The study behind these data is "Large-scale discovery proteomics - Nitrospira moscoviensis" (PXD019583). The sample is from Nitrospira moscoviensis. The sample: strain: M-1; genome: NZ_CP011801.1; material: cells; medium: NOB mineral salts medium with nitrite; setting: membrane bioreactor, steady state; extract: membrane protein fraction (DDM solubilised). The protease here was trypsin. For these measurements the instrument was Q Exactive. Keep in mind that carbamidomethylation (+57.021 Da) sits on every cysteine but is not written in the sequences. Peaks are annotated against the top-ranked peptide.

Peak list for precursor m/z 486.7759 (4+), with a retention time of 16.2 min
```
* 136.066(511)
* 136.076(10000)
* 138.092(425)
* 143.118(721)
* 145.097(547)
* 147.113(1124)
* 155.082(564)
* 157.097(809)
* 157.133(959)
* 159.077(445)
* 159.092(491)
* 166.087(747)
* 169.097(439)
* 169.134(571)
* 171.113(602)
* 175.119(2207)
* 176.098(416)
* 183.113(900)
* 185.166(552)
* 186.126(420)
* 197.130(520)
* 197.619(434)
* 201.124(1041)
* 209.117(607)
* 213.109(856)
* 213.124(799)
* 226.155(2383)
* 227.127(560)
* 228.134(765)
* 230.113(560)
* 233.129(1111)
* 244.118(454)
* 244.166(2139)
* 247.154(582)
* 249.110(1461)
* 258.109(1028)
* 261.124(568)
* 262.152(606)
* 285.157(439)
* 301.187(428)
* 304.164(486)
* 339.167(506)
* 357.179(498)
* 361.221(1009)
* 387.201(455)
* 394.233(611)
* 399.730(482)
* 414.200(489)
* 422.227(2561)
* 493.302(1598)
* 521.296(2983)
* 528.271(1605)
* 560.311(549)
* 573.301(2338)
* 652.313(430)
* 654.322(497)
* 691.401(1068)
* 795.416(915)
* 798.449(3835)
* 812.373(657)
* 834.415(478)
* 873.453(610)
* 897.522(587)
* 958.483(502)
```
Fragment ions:
175.119,y1 +R
262.152,y2 +S
361.221,y3 +V
573.301,y5 +PD
798.449,y7 +PK
399.730,y7 2+
897.522,y8 +V
176.098,b3 2+ +RHG
422.227,b4 +A
521.296,b5 +V
691.401,b7 +LG
230.113,y4-NH3 2+
394.233,a4
493.302,a5
228.134,int GAV
285.157,int GVQ
339.167,int VQE-H2O
357.179,int VQE
414.200,int GVQE
ID: RHGAVLGVQEVPKPDVSR
Chance of being right: 0.99
Modifications: none; Formula: C84H142N28O25; Theoretical neutral mass: 1943.0701 Da; Precursor error: +2.3 ppm; Matched intensity: 35%; Protein match: UTP--glucose-1-phosphate uridylyltransferase (galU, A0A0K2GG59); Position in protein: 153-170; Precursor neutral mass: 1943.074 Da; Order not shown by the fragments: R1-G3, L6-G7, V8-E10, P12-K13, P14-D15